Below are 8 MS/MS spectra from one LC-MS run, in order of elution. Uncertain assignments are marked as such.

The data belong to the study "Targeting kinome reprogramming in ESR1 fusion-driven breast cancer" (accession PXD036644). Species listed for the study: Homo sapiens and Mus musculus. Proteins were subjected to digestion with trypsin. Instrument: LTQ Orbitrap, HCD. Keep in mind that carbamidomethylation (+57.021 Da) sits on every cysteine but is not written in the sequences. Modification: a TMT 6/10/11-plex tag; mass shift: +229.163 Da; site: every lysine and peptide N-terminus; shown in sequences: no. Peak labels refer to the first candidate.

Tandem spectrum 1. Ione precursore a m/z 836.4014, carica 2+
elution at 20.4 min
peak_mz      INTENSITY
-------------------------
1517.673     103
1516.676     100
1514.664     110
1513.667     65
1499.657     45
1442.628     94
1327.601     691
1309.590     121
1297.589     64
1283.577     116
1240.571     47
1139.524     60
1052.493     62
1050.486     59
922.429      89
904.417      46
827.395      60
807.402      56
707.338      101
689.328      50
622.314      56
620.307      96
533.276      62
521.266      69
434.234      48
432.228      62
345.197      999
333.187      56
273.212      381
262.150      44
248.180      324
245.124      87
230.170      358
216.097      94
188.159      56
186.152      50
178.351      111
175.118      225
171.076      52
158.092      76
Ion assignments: y(1) = 175.118; y(2) = 262.150; y(3) = 333.187; y(4) = 434.234; y(5) = 521.266; y(6) = 622.314; y(10) = 1052.493; y(11) = 1139.524; y(12) = 1240.571; y(13) = 1327.601; b(1) = 345.197; b(2) = 432.228; b(3) = 533.276; b(4) = 620.307; b(5) = 707.338; b(7) = 922.429; b(8) = 1050.486; y(1)-NH3 = 158.092; y(2)-NH3 = 245.124; y(13)-H2O = 1309.590; b(5)-H2O = 689.328; b(7)-H2O = 904.417; parent-H2O²⁺ = 827.395; internal SQ = 216.097; intact tag = 230.170
Proposed sequence: N[Deamidated]STSSQSQTSTASR - 0.99

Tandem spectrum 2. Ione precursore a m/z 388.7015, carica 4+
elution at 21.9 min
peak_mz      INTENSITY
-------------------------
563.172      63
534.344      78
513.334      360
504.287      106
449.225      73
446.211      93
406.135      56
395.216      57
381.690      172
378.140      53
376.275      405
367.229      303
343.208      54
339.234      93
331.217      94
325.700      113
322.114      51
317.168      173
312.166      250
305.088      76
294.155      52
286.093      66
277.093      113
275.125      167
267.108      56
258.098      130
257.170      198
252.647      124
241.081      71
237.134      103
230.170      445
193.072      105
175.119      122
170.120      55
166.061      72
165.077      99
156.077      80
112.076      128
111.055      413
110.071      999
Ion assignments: y(1) = 175.119; y(2) = 331.217; y(6)²⁺ = 395.216; y(7)⁴⁺ = 237.134; b(4)²⁺ = 381.690; b(5)²⁺ = 446.211; intact tag = 230.170
Proposed sequence: SCEREESLRR with an M+1 precursor - 0.35

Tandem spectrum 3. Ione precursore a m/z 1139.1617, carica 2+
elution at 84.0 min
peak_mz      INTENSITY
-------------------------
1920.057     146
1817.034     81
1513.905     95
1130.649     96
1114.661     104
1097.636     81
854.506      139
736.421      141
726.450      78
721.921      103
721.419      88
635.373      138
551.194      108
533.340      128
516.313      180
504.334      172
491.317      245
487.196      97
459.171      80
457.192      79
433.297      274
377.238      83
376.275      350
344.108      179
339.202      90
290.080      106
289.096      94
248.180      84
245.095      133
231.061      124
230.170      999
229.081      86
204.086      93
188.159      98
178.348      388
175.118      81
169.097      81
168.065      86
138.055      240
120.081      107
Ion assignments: y(1) = 376.275; y(2) = 433.297; y(3) = 504.334; y(4) = 635.373; y(5) = 736.421; b(1) = 377.238; b(2) = 533.340; b(10)²⁺ = 721.419; b(2)-NH3 = 516.313; b(4)-NH3 = 726.450; b(5)-NH3 = 854.506; internal PLQ = 339.202; imm F = 120.081; intact tag = 230.170; b(10)²⁺ M+1 = 721.921
Proposed sequence: FRPLQLETINVTMAGK with an M+1 precursor - 0.98

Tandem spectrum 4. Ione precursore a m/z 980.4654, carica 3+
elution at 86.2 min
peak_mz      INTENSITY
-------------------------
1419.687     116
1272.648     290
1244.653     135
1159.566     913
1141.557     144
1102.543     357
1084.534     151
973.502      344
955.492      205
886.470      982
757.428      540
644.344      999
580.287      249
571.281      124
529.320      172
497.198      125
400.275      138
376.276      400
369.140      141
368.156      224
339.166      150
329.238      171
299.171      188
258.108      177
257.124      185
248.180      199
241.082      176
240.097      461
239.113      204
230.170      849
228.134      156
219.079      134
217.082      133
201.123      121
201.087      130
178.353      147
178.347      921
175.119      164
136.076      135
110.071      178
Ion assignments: b(1) = 329.238; b(2) = 400.275; b(3) = 529.320; b(4) = 644.344; b(5) = 757.428; b(6) = 886.470; b(7) = 973.502; b(8) = 1102.543; b(9) = 1159.566; b(10) = 1272.648; b(11) = 1419.687; b(7)-H2O = 955.492; b(8)-H2O = 1084.534; b(9)-H2O = 1141.557; a(10) = 1244.653; internal AE = 201.087; internal ES = 217.082; internal M[Oxidation]A = 219.079; internal VQ = 228.134; internal QE-H2O = 240.097; internal QQ = 257.124; internal QE = 258.108; internal VQA = 299.171; imm Y = 136.076; intact tag = 230.170
Proposed sequence: VAEDLESEGLM[Oxidation]AEEVQAVQQQEVY - 0.90

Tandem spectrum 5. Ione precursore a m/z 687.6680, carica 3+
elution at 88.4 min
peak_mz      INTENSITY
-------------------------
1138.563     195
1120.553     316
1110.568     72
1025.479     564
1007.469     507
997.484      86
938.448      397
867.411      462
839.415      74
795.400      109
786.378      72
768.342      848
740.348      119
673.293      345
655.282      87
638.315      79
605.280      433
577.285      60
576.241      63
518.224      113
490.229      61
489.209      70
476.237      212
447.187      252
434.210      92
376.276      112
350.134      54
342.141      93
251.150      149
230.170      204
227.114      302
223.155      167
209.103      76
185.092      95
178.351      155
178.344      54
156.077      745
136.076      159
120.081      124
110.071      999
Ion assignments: y(1) = 156.077; y(2) = 227.114; y(3) = 342.141; y(4) = 489.209; y(5) = 576.241; y(6) = 673.293; y(7) = 786.378; b(2) = 476.237; b(3) = 605.280; b(4) = 768.342; b(5) = 867.411; b(6) = 938.448; b(7) = 1025.479; b(8) = 1138.563; b(9)²⁺ = 638.315; y(2)-H2O = 209.103; y(6)-H2O = 655.282; b(7)-H2O = 1007.469; b(8)-H2O = 1120.553; a(3) = 577.285; a(4) = 740.348; a(5) = 839.415; a(7) = 997.484; a(8) = 1110.568; internal PS = 185.092; internal LH-CO = 223.155; internal LH = 251.150; internal SFD = 350.134; internal PSFD = 447.187; internal PSFDA = 518.224; imm H = 110.071; imm F = 120.081; imm Y = 136.076; intact tag = 230.170
Proposed sequence: MDEYVASLHLPSFDAH - 0.99

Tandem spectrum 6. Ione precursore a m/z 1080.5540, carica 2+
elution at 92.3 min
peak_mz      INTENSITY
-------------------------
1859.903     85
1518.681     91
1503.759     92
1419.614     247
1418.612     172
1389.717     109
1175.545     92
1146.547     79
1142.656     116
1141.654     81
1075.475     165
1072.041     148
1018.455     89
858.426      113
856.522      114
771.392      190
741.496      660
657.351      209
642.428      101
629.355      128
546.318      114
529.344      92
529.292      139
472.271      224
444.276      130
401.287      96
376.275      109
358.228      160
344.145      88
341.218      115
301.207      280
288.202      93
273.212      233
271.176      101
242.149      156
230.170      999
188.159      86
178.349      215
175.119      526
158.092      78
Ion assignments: y(1) = 175.119; y(2) = 288.202; y(3) = 401.287; y(4) = 529.344; y(5) = 642.428; y(6) = 741.496; y(7) = 856.522; y(10) = 1141.654; b(1) = 301.207; b(2) = 358.228; b(3) = 472.271; b(4) = 529.292; b(5) = 657.351; b(6) = 771.392; b(7) = 858.426; b(8) = 1018.455; b(9) = 1075.475; b(12) = 1418.612; y(1)-NH3 = 158.092; y(2)-NH3 = 271.176; a(1) = 273.212; a(3) = 444.276; a(5) = 629.355; internal LQ = 242.149; internal VLQ = 341.218; internal VED = 344.145; intact tag = 230.170; y(10) M+1 = 1142.656; b(12) M+1 = 1419.614
Proposed sequence: AGNGQNSCGVEDVLQLLR with an M+1 precursor - 0.99

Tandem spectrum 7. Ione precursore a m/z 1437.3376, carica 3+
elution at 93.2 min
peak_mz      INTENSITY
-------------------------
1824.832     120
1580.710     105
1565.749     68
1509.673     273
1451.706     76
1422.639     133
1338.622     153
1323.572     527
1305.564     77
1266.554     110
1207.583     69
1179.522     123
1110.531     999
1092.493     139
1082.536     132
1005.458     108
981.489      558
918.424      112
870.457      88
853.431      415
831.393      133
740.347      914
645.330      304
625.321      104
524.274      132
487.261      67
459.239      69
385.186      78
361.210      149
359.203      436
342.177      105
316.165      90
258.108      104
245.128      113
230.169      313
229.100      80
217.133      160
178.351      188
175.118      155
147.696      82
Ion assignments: y(1) = 175.118; y(3) = 359.203; y(4) = 487.261; y(6) = 645.330; y(8) = 831.393; y(9) = 918.424; y(10) = 1005.458; y(11) = 1092.493; y(12) = 1179.522; y(13) = 1266.554; y(14) = 1323.572; y(15) = 1422.639; y(16) = 1509.673; y(17) = 1580.710; b(1) = 361.210; b(2) = 524.274; b(3) = 625.321; b(4) = 740.347; b(5) = 853.431; b(6) = 981.489; b(7) = 1110.531; b(8) = 1207.583; b(9) = 1338.622; b(10) = 1451.706; b(11) = 1565.749; y(3)-NH3 = 342.177; y(14)-H2O = 1305.564; a(7) = 1082.536; internal PM = 229.100; internal QE = 258.108; intact tag = 230.169
Proposed sequence: MYTDIQEPMLNAAQEQFGGNP[Oxidation]FASVGSSSSSGEGTQPSR with an M+2 precursor - 0.90

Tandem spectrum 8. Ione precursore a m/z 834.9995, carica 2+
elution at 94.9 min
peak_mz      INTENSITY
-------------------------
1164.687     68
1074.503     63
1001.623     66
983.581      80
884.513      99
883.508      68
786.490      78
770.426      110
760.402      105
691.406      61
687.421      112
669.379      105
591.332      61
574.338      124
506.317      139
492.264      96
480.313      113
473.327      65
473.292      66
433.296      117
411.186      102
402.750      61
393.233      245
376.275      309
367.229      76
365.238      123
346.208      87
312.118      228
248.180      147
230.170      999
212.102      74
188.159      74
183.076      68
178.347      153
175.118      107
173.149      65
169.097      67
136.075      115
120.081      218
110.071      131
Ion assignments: y(1) = 376.275; y(2) = 473.292; y(3) = 574.338; y(4) = 687.421; y(5) = 786.490; b(1) = 393.233; b(2) = 506.317; b(3) = 669.379; b(4) = 770.426; b(5) = 883.508; a(1) = 365.238; imm Y = 136.075; intact tag = 230.170
Proposed sequence: YLYTLVITD[Dehydrated]K - 0.90